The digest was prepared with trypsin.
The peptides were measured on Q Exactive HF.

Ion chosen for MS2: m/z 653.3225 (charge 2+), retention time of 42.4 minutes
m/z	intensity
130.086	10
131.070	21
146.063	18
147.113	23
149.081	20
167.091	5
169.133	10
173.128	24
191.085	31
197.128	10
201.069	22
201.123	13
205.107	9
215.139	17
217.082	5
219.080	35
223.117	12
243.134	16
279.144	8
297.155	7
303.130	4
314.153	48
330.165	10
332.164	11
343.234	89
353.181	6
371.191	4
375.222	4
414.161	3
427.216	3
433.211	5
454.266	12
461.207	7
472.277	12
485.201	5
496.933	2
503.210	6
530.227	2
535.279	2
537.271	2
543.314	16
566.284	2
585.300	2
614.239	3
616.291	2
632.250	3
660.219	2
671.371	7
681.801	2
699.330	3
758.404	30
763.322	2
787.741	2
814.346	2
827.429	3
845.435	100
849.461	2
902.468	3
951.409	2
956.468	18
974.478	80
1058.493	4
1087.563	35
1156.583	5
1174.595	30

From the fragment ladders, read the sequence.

In neutral form, the 2+ precursor at m/z 653.3225 has a mass of 1304.630 Da.

y ladder, read from the C-terminal end, beginning with water plus a proton (19.018):
y1 147.113: +128.095 = K
y3 343.234: +196.121 = maybe P + V; order not shown
y4 472.277: +129.043 = E
y5 543.314: +71.037 = A
y6 671.371: +128.057 = Q
y7 758.404: +87.033 = S
y8 845.435: +87.031 = S
y9 974.478: +129.043 = E
y10 1087.563: +113.085 = L/I
y11 1174.595: +87.032 = S
Last y ion to whole peptide (MH+): 131.04 = M

Beginning at a proton (1.007), read the b ions from the N-terminus:
b2 219.080: +218.073 = maybe A + M(+15.99), or M + S; order not shown
b3 332.164: +113.084 = L/I
b4 461.207: +129.043 = E
b(n) 763.322: +302.115 = an unread stretch

Combined: MSLESSQAE(196.121 Da)K. These steps give only the mass of each gap. L is written for L/I.

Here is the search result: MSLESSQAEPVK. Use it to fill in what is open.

Gap 196.121 -> PV (196.121)
Total: 1304.628 Da calculated, 1304.630 Da from the precursor.

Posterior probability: 0.99
Annotated peaks: y1+ +K = 147.113 | y3+ +PV = 343.234 | y4+ +E = 472.277 | y5+ +A = 543.314 | y6+ +Q = 671.371 | y7+ +S = 758.404 | y8+ +S = 845.435 | y9+ +E = 974.478 | y10+ +L = 1087.563 | y11+ +S = 1174.595 | b2+ +MS = 219.080 | b3+ +L = 332.164 | b4+ +E = 461.207 | b7+ +SSQ = 763.322 | y1-NH3+ = 130.086 | y4-H2O+ = 454.266 | y7-NH3++ = 371.191 | y8-H2O+ = 827.429 | y9-H2O+ = 956.468 | y10-H2O++ = 535.279 | y11-H2O+ = 1156.583 | b2-H2O+ = 201.069 | b3-H2O+ = 314.153 | b5-H2O+ = 530.227 | a2+ = 191.085 | a4+ = 433.211 | int PV-CO = 169.133 | int SL-CO = 173.128 | int PV = 197.128 | int SL = 201.123 | int LE-CO = 215.139 | int ES = 217.082 | int LE = 243.134 | int SSQ = 303.130 | int SLE = 330.165